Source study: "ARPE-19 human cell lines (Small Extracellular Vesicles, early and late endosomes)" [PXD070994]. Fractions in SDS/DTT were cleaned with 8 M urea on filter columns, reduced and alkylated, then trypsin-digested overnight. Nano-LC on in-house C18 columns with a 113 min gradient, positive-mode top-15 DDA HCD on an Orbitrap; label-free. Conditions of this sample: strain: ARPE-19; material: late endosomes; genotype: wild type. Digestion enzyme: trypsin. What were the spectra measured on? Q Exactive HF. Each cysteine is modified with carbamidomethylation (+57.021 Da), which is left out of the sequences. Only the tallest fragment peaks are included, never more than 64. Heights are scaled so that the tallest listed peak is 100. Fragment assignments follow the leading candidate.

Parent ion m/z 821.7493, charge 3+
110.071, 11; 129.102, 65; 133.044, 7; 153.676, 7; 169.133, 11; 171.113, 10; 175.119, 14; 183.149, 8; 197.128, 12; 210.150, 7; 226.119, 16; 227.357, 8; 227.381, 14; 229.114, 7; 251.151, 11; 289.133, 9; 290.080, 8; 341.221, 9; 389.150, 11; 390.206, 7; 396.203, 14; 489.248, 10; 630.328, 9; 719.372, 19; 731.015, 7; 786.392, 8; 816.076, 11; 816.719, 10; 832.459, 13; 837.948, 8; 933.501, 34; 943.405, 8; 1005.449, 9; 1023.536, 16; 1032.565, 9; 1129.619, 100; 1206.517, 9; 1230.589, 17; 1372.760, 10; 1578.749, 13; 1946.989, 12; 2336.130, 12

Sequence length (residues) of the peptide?
It has 21 residues.

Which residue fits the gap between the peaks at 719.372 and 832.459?
The gap is 113.087, which matches leucine or isoleucine (L/I), residue mass 113.084.

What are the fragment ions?
y1 = 175.119, y3 = 390.206, y6 = 719.372, y7 = 832.459, y8 = 933.501, y9 = 1032.565, y10 = 1129.619, y17 = 1946.989, y18++ = 1023.536, b2 = 289.133, b5 = 630.328, b8 = 1005.449, b10 = 1206.517, parent-NH3+++ = 816.076, int(PV-CO) = 169.133, int(PV) = 197.128, int(CE) = 290.080, int(CEV) = 389.150, imm(C(cam)) = 133.044

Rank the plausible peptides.
KCEVLCSQSNKPVTLTVEQSR
Posterior probability: 99%
Other candidates: none close

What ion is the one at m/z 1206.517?
The signal at m/z 1206.517 is annotated b10: the first 10 residues (KCEVLCSQSN), charge 1+.

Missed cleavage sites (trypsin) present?
Missed cleavages: 1; C-terminal to K1.